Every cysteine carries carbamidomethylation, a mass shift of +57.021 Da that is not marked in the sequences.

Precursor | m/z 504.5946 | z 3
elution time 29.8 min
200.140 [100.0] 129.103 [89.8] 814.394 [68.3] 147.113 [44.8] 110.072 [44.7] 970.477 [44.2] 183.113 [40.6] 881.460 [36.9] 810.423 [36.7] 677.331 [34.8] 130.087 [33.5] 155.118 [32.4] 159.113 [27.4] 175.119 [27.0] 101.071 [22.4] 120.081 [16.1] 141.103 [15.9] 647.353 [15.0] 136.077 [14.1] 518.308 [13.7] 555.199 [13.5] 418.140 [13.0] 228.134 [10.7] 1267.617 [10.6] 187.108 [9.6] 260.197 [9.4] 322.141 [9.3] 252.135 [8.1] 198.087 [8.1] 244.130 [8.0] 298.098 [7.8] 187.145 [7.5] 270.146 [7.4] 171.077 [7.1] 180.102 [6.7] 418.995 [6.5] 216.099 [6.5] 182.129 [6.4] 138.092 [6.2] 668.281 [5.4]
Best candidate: NLQSVGVHCEQIK 0.99
Chemical formula: C63H106N20O21S; Theoretical neutral mass: 1510.7562 Da; Bonds covered: 6 of 12; Protein match: Ribokinase (rbsK, A0A0B7GQJ8); Measured neutral mass: 1510.762 Da
Peaks accounted for: 147.113 y1+ | 260.197 y2+ | 677.331 y5+ | 814.394 y6+ | 970.477 y8+ | 228.134 b2+ | 129.103 y1-H2O+ | 130.087 y1-NH3+ | 1267.617 y11-NH3+ | 200.140 a2+ | 159.113 int SV-CO | 187.108 int SV | 198.087 int QS-H2O | 216.099 int QS | 244.130 int SVG | 298.098 int HC | 418.140 int CEQ | 555.199 int HCEQ | 101.071 Q immonium | 110.072 H immonium

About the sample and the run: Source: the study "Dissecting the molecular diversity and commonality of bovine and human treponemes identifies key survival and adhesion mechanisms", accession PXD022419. Experimental condition: material: cell pellet. Digestion of the proteins employed trypsin. Instrument | Q Exactive.